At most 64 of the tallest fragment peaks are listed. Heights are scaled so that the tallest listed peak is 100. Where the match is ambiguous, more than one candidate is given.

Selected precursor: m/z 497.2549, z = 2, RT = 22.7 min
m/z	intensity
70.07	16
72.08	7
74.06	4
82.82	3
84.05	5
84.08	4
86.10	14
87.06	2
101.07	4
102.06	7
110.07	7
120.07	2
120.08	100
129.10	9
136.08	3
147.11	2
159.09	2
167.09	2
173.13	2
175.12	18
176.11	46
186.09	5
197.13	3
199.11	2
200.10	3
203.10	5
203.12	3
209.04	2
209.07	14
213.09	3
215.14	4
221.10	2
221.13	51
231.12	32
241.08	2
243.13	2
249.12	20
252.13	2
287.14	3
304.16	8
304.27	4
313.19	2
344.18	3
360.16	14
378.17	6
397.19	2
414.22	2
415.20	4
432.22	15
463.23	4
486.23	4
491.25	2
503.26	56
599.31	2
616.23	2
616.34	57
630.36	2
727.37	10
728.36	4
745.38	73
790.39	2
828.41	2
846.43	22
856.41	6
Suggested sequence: FTELAQER
Estimated confidence: 0.99
Not ruled out: none
Modifications: none
Monoisotopic mass: 992.4927 Da
Precursor mass error: +2.6 ppm
Cleavages seen: 7 of 7
Organism: Toxoplasma gondii
Fragment ions:
ion	m/z
y1	175.12
y2	304.16
y3	432.22
y4	503.26
y4(2+)	252.13
y5	616.34
y6	745.38
y7	846.43
b2	249.12
b3	378.17
b4	491.25
y2-NH3	287.14
y3-NH3	415.20
y4-NH3	486.23
y5-NH3	599.31
y6-H2O	727.37
y6-NH3	728.36
y7-H2O	828.41
b2-H2O	231.12
b3-H2O	360.16
a2	221.13
internal AQ	200.10
internal EL-CO	215.14
internal EL	243.13
internal LAQ	313.19
internal TEL	344.18
Imm-T	74.06
Imm-E-H2O	84.05
Imm-L/I	86.10
Imm-Q	101.07
Imm-E	102.06
Imm-F	120.08

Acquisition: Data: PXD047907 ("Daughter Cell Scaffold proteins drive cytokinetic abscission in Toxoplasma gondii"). The material is from Toxoplasma gondii GT1. The study characterises Daughter Cell Scaffold proteins (DCS1, DCS2, PP2A-B2/DCS3) needed for cytokinetic abscission in Toxoplasma gondii tachyzoites. HA-tagged auxin-degradable strains and the parental Tir1 strain were used in anti-HA co-immunoprecipitations, with input and bound fractions analysed by mass spectrometry to find interacting partners. Sample details: material: tachyzoites. Enzyme: trypsin. The mass spectrometer used for acquisition was Q Exactive.